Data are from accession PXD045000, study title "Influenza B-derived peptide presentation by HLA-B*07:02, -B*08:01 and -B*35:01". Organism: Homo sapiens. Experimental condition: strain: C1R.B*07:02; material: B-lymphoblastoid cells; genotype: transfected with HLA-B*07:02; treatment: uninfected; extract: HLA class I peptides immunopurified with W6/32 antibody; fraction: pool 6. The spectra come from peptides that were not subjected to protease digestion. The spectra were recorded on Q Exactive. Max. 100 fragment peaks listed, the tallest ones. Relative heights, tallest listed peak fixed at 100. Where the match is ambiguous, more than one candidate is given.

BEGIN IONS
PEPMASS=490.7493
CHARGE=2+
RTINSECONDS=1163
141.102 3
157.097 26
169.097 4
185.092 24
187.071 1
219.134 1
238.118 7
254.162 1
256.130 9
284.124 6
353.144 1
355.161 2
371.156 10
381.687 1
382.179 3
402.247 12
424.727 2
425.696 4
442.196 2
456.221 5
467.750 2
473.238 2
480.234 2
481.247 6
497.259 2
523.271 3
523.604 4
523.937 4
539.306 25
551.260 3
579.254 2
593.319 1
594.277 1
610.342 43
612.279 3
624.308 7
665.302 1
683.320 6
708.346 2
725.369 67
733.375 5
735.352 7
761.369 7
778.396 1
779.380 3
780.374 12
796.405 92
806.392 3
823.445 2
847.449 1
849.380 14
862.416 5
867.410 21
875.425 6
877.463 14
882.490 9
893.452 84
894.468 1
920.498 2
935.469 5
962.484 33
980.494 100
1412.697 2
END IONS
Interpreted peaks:
- 141.102: int(PA-CO)
- 157.097: a2
- 169.097: int(PA)
- 185.092: b2
- 187.071: int(AD)
- 238.118: b3-H2O
- 256.130: b3
- 284.124: int(PAD)
- 353.144: b4-H2O
- 355.161: int(PADA)
- 371.156: b4
- 402.247: y3
- 442.196: b5
- 480.234: int(DAHR)
- 539.306: y4
- 551.260: a6
- 579.254: b6
- 593.319: y5-NH3
- 610.342: y5
- 708.346: y6-NH3
- 725.369: y6
- 735.352: b7
- 778.396: y7-H2O
- 779.380: y7-NH3
- 796.405: y7
- 893.452: y8
- 980.494: parent
Sequence: SPADAHRNL (0.99)
Precursor error: +0.5 ppm; Matched intensity: 73%; Bonds covered: 7 of 8; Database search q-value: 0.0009; From protein: NACHT, LRR and PYD domains-containing protein 2 (NLRP2, Q9NX02); Organism: Homo sapiens; Precursor neutral mass: 979.484 Da